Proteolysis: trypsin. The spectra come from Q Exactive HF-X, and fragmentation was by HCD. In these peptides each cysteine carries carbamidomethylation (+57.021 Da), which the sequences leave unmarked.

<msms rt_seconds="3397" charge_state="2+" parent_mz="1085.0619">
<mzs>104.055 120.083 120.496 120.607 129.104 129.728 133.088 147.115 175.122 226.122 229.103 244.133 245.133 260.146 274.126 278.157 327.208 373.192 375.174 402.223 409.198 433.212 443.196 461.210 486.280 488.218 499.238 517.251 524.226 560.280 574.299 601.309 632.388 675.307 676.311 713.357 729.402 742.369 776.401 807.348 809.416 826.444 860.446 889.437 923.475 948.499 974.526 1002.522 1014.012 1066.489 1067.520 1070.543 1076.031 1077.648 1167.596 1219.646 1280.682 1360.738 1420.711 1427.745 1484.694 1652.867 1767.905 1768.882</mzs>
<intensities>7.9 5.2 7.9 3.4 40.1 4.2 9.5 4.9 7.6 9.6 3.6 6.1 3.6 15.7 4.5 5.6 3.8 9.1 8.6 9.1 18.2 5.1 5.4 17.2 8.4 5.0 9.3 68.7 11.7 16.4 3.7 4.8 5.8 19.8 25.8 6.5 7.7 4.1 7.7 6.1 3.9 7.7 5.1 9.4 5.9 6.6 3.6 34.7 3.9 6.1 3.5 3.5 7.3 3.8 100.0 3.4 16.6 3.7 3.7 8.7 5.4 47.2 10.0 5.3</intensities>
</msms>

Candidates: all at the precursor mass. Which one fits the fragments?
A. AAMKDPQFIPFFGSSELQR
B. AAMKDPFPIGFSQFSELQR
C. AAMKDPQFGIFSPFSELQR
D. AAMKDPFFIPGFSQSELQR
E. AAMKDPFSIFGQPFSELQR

A. Matched b and y ions: 17 for A, 8 for B, 12 for C, 8 for D and 8 for E.

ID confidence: 99%
Annotated peaks: {"104.055": "imm. M", "120.083": "imm. F", "175.122": "y1", "226.122": "int(PQ)", "244.133": "int(KD)", "245.133": "int(PF)", "260.146": "int(MK)", "274.126": "b3", "373.192": "int(PQF)", "375.174": "int(MKD)", "402.223": "b4", "486.280": "int(PQFI)", "488.218": "int(DPQF)", "499.238": "b5-H2O", "517.251": "b5", "742.369": "b7", "776.401": "y7", "889.437": "b8", "923.475": "y8", "948.499": "y16^2+", "974.526": "a9", "1002.522": "b9", "1014.012": "y17^2+", "1070.543": "y9", "1167.596": "y10", "1280.682": "y11", "1427.745": "y12", "1652.867": "y14", "1767.905": "y15"}